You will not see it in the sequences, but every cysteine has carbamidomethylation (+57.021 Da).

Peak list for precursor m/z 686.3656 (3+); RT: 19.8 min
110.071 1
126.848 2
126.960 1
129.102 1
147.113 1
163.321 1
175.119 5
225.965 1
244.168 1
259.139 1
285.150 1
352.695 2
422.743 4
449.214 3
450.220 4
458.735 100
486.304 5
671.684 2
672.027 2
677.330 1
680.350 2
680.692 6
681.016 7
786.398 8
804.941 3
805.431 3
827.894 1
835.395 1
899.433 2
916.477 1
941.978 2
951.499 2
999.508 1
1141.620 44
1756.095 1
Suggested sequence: RYEVRPDPAGTTVEPITR
Confidence in the match: 90%
Runners-up: none found
PTMs: none
Monoisotopic mass: 2056.0702 Da
Precursor error: +2.3 ppm
Matched intensity: 81%
Backbone bonds with an ion: 5 of 17
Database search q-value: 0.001
Neutral mass: 2056.075 Da
Order not fixed by the main ion series: R1-E3, V4-R5, P6-D7, P8-E14, P15-T17
Peak labels:
ion	m/z
b7++	458.735
y11+	1141.620
b14++	786.398
p-NH3+++	680.692
y4+	486.304
y1+	175.119
b7-NH3++	450.220
y15++	804.941
b3+	449.214
b5++	352.695
b7-NH3+	899.433
b17++	941.978
y2-NH3+	259.139

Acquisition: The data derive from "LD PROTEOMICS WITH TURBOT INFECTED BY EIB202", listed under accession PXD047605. Material from Scophthalmus maximus was analysed. Recorded for this sample: material: liver lipid droplets; time: 48 hours post-injection; treatment: PBS injection (control). Proteolysis: trypsin. Run on Q Exactive HF, fragmented with HCD.